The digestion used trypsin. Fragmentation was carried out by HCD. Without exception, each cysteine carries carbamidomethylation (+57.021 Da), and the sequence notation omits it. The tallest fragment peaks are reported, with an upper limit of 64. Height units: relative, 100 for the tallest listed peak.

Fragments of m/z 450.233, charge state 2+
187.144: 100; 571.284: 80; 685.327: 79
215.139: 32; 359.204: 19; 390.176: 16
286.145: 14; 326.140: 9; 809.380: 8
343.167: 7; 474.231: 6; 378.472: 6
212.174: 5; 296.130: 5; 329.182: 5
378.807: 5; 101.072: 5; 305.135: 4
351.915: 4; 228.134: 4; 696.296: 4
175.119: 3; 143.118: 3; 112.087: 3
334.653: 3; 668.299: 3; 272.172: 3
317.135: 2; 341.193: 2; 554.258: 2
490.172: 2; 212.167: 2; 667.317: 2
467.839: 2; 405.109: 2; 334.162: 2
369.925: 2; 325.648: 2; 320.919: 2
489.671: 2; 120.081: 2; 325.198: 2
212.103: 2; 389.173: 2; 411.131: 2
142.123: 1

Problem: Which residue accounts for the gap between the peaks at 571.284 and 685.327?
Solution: gap=114.043; residue=asparagine (N); residue mass=114.043

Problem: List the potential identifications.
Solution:
- TLNPDSPR, 0.99

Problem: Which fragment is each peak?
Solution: 112.087 immonium R-NH3; 175.119 y1; 187.144 a2; 212.103 NP internal; 215.139 b2; 228.134 LN internal; 272.172 y2; 286.145 y5^2; 329.182 b3; 334.162 y6-H2O^2; 334.653 y6-NH3^2; 341.193 y3-H2O; 343.167 y6^2; 359.204 y3; 474.231 y4; 554.258 y5-NH3; 571.284 y5; 667.317 y6-H2O; 668.299 y6-NH3; 685.327 y6

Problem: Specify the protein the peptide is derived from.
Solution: Endonuclease 8-like 3 (NEIL3, Q8TAT5), residues 499 to 506.

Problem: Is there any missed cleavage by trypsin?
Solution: Missed cleavages: none.

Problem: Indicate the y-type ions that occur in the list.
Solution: y1, y2, y3, y4, y5 and y6.

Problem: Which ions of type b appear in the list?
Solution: b2 and b3.